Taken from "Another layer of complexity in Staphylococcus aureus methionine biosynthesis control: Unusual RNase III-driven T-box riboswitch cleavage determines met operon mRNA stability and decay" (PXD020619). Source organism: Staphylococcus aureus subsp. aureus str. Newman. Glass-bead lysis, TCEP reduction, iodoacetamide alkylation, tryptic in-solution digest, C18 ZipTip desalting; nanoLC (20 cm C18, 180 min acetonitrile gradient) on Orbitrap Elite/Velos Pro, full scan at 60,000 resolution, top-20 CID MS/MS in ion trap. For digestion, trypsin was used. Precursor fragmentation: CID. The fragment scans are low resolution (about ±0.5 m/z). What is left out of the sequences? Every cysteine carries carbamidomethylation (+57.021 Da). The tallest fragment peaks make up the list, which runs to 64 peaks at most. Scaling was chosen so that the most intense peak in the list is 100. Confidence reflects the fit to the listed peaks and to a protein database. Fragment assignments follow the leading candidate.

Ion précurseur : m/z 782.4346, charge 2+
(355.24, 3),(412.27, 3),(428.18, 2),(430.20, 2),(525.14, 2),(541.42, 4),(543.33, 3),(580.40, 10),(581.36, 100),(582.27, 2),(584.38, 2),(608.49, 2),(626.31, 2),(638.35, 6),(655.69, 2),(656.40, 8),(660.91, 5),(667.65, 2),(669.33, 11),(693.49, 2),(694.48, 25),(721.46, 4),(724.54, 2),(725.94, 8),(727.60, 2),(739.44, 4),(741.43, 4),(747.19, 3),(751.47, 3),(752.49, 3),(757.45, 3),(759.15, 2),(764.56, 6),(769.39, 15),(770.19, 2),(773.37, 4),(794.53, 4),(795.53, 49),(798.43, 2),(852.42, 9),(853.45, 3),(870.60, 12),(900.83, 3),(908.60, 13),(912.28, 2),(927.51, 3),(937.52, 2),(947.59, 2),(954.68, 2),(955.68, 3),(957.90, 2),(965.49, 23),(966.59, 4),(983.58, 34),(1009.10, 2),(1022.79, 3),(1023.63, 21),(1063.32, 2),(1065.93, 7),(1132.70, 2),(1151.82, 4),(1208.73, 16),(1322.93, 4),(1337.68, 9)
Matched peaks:
m/z 355.24: y3
m/z 581.36: y5
m/z 694.48: y6
m/z 795.53: y7
m/z 908.60: y8
m/z 1023.63: y9
m/z 1151.82: y10
m/z 1208.73: y11
m/z 1337.68: y12
m/z 669.33: y12^2
m/z 725.94: y13^2
m/z 541.42: b5
m/z 656.40: b6
m/z 769.39: b7
m/z 870.60: b8
m/z 983.58: b9
m/z 638.35: b6-H2O
m/z 751.47: b7-H2O
m/z 752.49: b7-NH3
m/z 852.42: b8-H2O
m/z 965.49: b9-H2O
m/z 741.43: a7
m/z 955.68: a9
m/z 582.27: y5 M+1
m/z 770.19: b7 M+1
Ranking:
1. ILEGQDITLPELGR(+10), confident
Mods: a heavy SILAC label on R14; Molecular formula: C62[13C]6H116N14[15N]4O23; Calculated mass: 1562.8543 Da; Precursor error: +0.2 ppm; Explained intensity: 77%; Bonds covered: 10 of 13; Taxon: Staphylococcus aureus; Residues whose order the peaks leave open: P10-E11, L12-R14